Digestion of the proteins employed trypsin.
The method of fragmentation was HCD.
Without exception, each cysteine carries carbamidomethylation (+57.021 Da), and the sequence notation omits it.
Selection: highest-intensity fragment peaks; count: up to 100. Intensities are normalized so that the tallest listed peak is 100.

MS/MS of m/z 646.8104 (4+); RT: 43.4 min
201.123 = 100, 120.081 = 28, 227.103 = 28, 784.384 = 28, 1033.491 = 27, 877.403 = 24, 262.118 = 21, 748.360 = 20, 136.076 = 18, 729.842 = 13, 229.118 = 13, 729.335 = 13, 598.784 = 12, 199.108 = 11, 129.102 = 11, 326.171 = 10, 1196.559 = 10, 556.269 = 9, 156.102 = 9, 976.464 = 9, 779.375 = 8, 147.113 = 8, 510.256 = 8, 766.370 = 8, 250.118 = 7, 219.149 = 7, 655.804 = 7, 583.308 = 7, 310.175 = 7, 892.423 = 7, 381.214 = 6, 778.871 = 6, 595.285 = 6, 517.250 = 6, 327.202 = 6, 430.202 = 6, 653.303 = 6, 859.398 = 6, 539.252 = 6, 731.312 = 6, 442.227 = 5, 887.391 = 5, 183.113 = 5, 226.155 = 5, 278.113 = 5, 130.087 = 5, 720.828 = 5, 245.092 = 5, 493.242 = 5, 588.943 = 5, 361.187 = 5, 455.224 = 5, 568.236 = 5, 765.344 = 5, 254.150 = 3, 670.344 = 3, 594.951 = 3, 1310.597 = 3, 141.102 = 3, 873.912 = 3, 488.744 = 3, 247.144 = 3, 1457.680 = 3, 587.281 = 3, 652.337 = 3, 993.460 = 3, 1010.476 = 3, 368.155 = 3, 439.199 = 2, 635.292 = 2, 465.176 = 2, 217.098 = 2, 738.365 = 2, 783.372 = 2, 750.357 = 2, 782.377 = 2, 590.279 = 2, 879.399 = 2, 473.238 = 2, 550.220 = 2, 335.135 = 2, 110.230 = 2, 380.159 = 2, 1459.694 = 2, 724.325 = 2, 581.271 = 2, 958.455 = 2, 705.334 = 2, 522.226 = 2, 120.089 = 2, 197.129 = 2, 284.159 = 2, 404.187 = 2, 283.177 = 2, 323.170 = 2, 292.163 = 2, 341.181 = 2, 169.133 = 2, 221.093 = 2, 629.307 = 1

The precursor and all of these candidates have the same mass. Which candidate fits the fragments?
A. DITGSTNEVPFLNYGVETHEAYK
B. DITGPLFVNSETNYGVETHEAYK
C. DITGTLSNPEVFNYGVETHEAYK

Which one? C, DITGTLSNPEVFNYGVETHEAYK. Number of matched b and y ions: 16 for A, 17 for B and 20 for C.

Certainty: very high, 99%
Ion assignments: y1 (147.11), y2 (310.18), y3 (381.21), y4 (510.26), y6 (748.36), y7 (877.40), y7++ (439.20), y8 (976.46), y8++ (488.74), y9 (1033.49), y9++ (517.25), y10 (1196.56), y10++ (598.78), y11 (1310.60), y11++ (655.80), y12 (1457.68), y12++ (729.34), y13++ (778.87), y15+++ (594.95), b2 (229.12), y1-H2O (129.10), y1-NH3 (130.09), y2-H2O (292.16), y5-H2O (629.31), y7-H2O (859.40), y7-H2O++ (430.20), y8-H2O (958.46), y12-NH3++ (720.83), b6-H2O (583.31), b7-H2O (670.34), b8-H2O (784.38), b10-H2O (1010.48), a2 (201.12), int(PE-CO) (199.11), int(VF-CO) (219.15), int(YG) (221.09), int(PE) (227.10), int(VF) (247.14), int(NY-CO) (250.12), int(FN) (262.12), int(NY) (278.11), int(PEV) (326.17), int(NYG) (335.14), int(VFN) (361.19), int(ETH) (368.16), int(PEVF) (473.24), int(PEVFN) (587.28), immonium F (120.08), immonium Y (136.08), y15+++ M+1 (595.29), y12++ M+1 (729.84), y13++ M+1 (779.38)